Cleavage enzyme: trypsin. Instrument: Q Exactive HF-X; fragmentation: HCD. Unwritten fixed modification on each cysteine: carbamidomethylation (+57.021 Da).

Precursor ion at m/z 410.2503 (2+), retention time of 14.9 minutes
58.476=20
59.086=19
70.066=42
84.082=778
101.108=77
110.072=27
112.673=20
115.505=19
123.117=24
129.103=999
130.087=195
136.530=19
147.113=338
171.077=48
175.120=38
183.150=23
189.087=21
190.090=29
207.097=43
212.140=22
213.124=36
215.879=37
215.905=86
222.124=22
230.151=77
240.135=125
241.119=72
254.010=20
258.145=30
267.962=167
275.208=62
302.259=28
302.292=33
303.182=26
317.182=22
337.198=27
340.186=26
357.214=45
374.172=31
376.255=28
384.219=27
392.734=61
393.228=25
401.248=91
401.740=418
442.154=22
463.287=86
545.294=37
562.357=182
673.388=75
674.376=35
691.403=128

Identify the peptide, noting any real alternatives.
KEVSTKK (firm, 99%)

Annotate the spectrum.
- 84.08: imm K-NH3
- 101.11: a1
- 129.10: y1-H2O
- 130.09: y1-NH3
- 147.11: y1
- 171.08: internal-ST-H2O
- 189.09: internal-ST
- 230.15: a2
- 240.14: b2-H2O
- 241.12: b2-NH3
- 258.15: b2
- 275.21: y2
- 317.18: internal-STK
- 337.20: b6++
- 340.19: b3-NH3
- 357.21: b3
- 376.26: y3
- 401.25: parent-H2O++
- 401.74: parent-NH3++
- 463.29: y4
- 545.29: b5
- 562.36: y5
- 673.39: b6
- 674.38: y6-NH3
- 691.40: y6

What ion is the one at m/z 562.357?
m/z 562.357 is due to y5, that is, the last 5 residues (VSTKK), charge 1+.

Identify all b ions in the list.
b2, b3, b5 and b6.

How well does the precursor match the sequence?
We calculate m/z 410.2504, so the error is -0.1 ppm.

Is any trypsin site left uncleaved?
n = 2; after K1 and K6.